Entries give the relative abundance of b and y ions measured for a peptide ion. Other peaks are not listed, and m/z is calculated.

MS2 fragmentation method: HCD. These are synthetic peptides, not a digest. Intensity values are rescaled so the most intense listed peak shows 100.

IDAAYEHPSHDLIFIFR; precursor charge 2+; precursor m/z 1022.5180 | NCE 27
175.12	5	y1
300.16	3	b3
371.19	3	b4
582.34	9	y4
622.84	3	y10^2
663.30	3	b6
691.37	22	y11^2
755.89	3	y12^2
800.36	31	b7
808.51	15	y6
837.43	11	y13^2
872.94	9	y14^2
908.46	60	y15^2
923.53	5	y7
965.98	4	y16^2
1060.59	4	y8
1147.63	9	y9
1236.53	5	b11
1244.68	100	y10
1381.74	22	y11
1462.70	4	b13
1510.78	5	y12

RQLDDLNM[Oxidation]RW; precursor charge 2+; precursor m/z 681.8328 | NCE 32
205.10	14	y1
285.17	6	b2
361.20	6	y2
398.25	6	b3
513.28	77	b4
579.79	17	b9^2
628.30	100	b5
735.36	31	y5
741.39	14	b6
850.39	23	y6
855.43	26	b7

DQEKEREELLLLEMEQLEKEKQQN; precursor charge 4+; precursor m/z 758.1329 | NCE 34
133.06	80	y1
244.09	100	b2
261.12	19	y2
373.14	20	b3
387.71	6	y6^2
452.23	3	y7^2
458.21	6	b7^2
517.27	25	y4
522.73	38	b8^2
572.80	8	y9^2
579.28	52	b9^2
630.27	4	b5
635.82	86	b10^2
637.32	12	y10^2
646.32	18	y5
692.36	91	b11^2
702.84	19	y11^2
748.90	33	b12^2
767.36	14	y12^2
774.41	26	y6
795.41	3	b19^3
813.42	62	b13^2
823.91	27	y13^2
878.94	11	b14^2
880.45	17	y14^2
903.45	26	y7
923.80	9	b22^3
929.48	9	y22^3
936.99	5	y15^2
943.46	11	b15^2
1007.49	5	b16^2
1016.54	16	y8
1044.46	9	b8
1128.56	6	b18^2
1144.60	8	y9
1157.54	13	b9
1270.63	12	b10
1273.64	5	y10
1383.71	6	b11

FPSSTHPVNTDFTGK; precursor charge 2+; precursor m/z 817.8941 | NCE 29
147.11	8	y1
204.13	28	y2
245.13	8	b2
305.18	24	y3
452.25	20	y4
520.24	8	b5
558.28	8	y10^2
592.27	8	b11^2
652.32	12	y12^2
657.30	44	b6
695.83	20	y13^2
744.36	44	y14^2
782.37	12	y7
978.49	100	y9
1115.55	16	y10
1183.54	16	b11
1303.63	8	y12
1330.61	12	b12
1390.66	12	y13

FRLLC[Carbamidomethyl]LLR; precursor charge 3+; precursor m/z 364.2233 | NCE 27
144.61	2	y2^2
175.12	36	y1
201.15	2	y3^2
209.13	2	b3^2
265.68	2	b4^2
281.16	5	y4^2
288.20	79	y2
304.18	38	b2
345.69	2	b5^2
401.29	100	y3
417.26	53	b3
472.30	18	y7^2
530.34	68	b4
561.32	70	y4
674.40	3	y5
690.38	19	b5
803.46	1	b6

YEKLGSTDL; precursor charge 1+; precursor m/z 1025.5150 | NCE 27
293.11	16	b2
421.21	34	b3
534.29	100	b4
591.31	33	b5
605.31	42	y6
678.35	34	b6
733.41	84	y7
779.39	39	b7
862.45	6	y8
894.42	54	b8

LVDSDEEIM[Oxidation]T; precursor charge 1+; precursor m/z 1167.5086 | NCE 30
213.16	32	b2
267.10	56	y2
328.19	21	b3
380.18	25	y3
415.22	9	b4
530.25	21	b5
659.29	28	b6
788.33	100	b7
901.41	21	b8

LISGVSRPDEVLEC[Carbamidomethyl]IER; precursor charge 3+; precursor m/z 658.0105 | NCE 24
227.18	9	b2
314.21	1	b3
577.28	1	y4
706.32	2	y5
751.87	6	y12^2
801.40	2	y13^2
819.40	1	y6
829.91	8	y14^2
873.43	100	y15^2
929.97	4	y16^2

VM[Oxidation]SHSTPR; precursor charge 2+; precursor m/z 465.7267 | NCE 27
175.12	9	y1
247.11	16	b2
272.17	14	y2
299.16	18	y5^2
334.14	3	b3
342.67	44	y6^2
373.22	11	y3
416.19	67	y7^2
460.25	28	y4
471.20	3	b4
558.23	2	b5
597.31	25	y5
684.34	100	y6
831.38	6	y7

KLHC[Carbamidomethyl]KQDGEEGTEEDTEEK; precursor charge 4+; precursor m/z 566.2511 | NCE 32
147.11	21	y1
242.19	9	b2
276.16	40	y2
379.25	25	b3
398.22	8	b6^2
405.20	21	y3
409.19	7	b10^3
455.73	14	b7^2
461.88	11	b12^3
506.25	50	y4
539.28	6	b4
548.76	33	b9^2
613.29	28	b10^2
621.27	90	y5
641.80	57	b11^2
692.32	44	b12^2
750.32	100	y6
756.84	39	b13^2
862.36	8	y15^2
879.36	40	y7

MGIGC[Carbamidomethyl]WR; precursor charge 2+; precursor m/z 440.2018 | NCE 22
175.12	2	y1
189.07	30	b2
302.15	13	b3
346.17	23	y5^2
359.17	2	b4
361.20	4	y2
374.68	4	y6^2
521.23	9	y3
578.25	98	y4
691.33	30	y5
748.36	100	y6

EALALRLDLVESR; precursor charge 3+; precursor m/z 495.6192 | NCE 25
201.09	8	b2
245.63	5	y4^2
262.15	10	y2
302.18	2	y5^2
314.17	2	b3
391.19	25	y3
490.26	20	y4
494.28	33	y8^2
498.29	6	b5
550.82	74	y9^2
586.34	100	y10^2
603.35	10	y5
642.89	50	y11^2
678.40	6	y12^2
718.37	4	y6
831.46	2	y7

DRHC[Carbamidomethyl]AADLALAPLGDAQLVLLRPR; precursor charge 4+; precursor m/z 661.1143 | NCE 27
320.63	2	b5^2
356.15	2	b6^2
413.67	26	b7^2
470.21	31	b8^2
483.30	34	y13^3
505.73	76	b9^2
506.98	7	y14^3
533.35	6	y9^2
562.27	30	b10^2
590.86	1	y10^2
597.79	20	b11^2
619.37	11	y11^2
675.91	5	y12^2
724.44	100	y13^2
759.96	24	y14^2
816.50	15	y15^2
826.33	4	b7
852.02	7	y16^2
908.56	1	y17^2
939.41	1	b8
1010.45	6	b9
1123.53	2	b10
1194.57	4	b11